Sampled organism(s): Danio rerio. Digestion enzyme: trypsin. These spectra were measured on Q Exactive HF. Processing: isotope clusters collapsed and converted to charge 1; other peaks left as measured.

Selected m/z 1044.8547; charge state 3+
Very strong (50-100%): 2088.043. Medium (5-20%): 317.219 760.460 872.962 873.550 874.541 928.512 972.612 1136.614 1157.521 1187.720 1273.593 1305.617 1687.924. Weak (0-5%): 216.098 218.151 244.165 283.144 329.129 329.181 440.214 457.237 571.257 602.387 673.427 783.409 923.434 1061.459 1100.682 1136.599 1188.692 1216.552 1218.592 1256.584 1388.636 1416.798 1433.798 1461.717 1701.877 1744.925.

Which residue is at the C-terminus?
The residue is lysine (K).

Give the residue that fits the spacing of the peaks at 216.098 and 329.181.
Gap 113.083: leucine or isoleucine (L/I), residue mass 113.084.

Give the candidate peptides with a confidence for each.
QSIQMAC(cam)QNLVDPAC(cam)TQSQVLSAATIVAK (confidence 99%)

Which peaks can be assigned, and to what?
873.550 -> y9, 760.460 -> y8, 1187.720 -> y12, 1157.521 -> b10-NH3, 972.612 -> y10, 317.219 -> y3, 1273.593 -> b11, 872.962 -> y17++, 1388.636 -> b12, 1416.798 -> y14, 218.151 -> y2, 1061.459 -> b9, 571.257 -> b5-NH3, 602.387 -> y6, 457.237 -> b4, 216.098 -> b2, 1744.925 -> y17, 673.427 -> y7, 1256.584 -> b11-NH3, 329.181 -> b3, 329.129 -> int(PAC(cam)), 440.214 -> b4-NH3, 1100.682 -> y11

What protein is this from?
Talin-1 isoform X1 (tln1, A0A8M2B1K5), residues 1490 to 1518.

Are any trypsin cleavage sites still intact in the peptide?
None present.

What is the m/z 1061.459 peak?
The identity of the m/z 1061.459 peak is b9: the first 9 residues (QSIQMACQN), charge 1+.

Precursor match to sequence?
The deviation from the calculated m/z of 1044.8544 is +0.3 ppm.